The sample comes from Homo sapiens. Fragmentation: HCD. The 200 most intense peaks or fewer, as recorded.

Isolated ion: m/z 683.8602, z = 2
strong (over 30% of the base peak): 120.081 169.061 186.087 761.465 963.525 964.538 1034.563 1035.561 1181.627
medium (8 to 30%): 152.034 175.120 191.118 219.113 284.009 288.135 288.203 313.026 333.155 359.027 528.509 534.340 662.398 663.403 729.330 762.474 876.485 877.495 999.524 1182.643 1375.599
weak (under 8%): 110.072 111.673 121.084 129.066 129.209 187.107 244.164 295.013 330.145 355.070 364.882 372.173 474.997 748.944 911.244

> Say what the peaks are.
120.081 → imm. F
121.084 → imm. F 13C
169.061 → b2-NH3
175.120 → y1
186.087 → b2
191.118 → FA-CO internal
219.113 → FA internal
288.203 → y2
333.155 → b3
534.340 → y4
662.398 → y5
663.403 → y5 13C
761.465 → y6
762.474 → y6 13C
876.485 → y7
877.495 → y7 13C
963.525 → y8
1034.563 → y9
1035.561 → y9 13C
1181.627 → y10

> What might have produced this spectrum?
GQFASDVQFVLR
Confidence: 0.99
Other contenders: none in contention

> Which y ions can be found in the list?
y1, y2, y4, y5, y6, y7, y8, y9 and y10.

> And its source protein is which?
Ras association domain-containing protein 7 (RASSF7, Q02833), residues 74 to 85.